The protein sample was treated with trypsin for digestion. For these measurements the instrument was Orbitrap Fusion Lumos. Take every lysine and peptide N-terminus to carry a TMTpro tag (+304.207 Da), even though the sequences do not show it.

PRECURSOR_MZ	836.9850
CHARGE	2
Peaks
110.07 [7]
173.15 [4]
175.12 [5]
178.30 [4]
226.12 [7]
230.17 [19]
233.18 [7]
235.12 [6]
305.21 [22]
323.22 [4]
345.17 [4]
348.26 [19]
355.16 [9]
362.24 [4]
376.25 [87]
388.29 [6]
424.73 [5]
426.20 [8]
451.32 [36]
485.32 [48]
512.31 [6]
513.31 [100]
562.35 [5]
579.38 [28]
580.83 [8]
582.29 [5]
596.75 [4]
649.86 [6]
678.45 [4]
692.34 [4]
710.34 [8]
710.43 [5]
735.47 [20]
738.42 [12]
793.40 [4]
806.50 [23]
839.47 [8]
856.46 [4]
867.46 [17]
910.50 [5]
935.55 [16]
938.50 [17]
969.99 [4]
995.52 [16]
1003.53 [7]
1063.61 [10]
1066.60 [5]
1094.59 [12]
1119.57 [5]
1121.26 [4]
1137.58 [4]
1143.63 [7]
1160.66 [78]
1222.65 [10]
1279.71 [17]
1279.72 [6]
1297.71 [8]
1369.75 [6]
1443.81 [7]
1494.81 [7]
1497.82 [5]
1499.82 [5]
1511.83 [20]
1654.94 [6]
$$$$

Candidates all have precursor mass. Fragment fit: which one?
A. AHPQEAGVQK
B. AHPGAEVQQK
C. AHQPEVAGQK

A fits best.

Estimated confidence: 0.99
Annotation:
* 513.31 = b2
* 376.25 = b1
* 1160.66 = y8
* 485.32 = a2
* 451.32 = y1
* 579.38 = y2
* 806.50 = y5
* 305.21 = whole tag
* 735.47 = y4
* 348.26 = a1
* 938.50 = b6
* 867.46 = b5
* 1279.71 = y9-H2O
* 995.52 = b7
* 935.55 = y6
* 1094.59 = b8
* 738.42 = b4
* 1063.61 = y7
* 1222.65 = b9
* 355.16 = internal-PQE
* 426.20 = internal-PQEA
* 1297.71 = y9
* 839.47 = a5
* 580.83 = y8++
* 110.07 = imm. H
* 1143.63 = y8-NH3
* 226.12 = internal-PQ
* 235.12 = internal-HP
* 562.35 = y2-NH3
* 1066.60 = a8
* 710.43 = a4
* 678.45 = y3